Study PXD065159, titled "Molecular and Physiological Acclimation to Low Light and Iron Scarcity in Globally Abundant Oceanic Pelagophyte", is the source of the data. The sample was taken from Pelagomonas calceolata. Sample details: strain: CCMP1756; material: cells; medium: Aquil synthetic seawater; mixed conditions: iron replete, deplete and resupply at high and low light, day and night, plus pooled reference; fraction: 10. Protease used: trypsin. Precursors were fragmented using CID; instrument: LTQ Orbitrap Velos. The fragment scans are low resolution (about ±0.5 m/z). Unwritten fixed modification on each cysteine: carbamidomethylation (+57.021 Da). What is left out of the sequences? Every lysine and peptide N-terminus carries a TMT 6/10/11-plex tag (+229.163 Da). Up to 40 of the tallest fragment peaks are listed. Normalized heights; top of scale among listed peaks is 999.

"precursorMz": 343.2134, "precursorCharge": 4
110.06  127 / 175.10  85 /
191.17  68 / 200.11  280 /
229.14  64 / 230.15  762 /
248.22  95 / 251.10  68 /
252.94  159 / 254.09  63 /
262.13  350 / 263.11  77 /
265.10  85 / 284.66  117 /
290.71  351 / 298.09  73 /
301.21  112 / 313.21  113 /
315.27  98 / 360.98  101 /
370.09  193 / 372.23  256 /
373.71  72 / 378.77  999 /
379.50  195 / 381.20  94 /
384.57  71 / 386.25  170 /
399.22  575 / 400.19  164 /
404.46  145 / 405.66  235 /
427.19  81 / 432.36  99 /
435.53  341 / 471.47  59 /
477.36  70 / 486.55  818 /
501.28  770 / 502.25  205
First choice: AAELKHSR (likely, 65%); else AAEIKHSR (long shot, 35%)
Observed mass: 1368.824 Da
Fragment ions under the best match: 110.06 (imm(H)) | 175.10 (y1) | 200.11 (y3 2+) | 262.13 (y2) | 290.71 (y5 3+) | 301.21 (b1) | 372.23 (b2) | 378.77 (y4 2+) | 381.20 (y3-H2O) | 399.22 (y3) | 400.19 (y3 13C) | 435.53 (y5 2+) | 477.36 (b5-H2O 2+) | 486.55 (b5 2+) | 501.28 (b3) | 502.25 (b3 13C)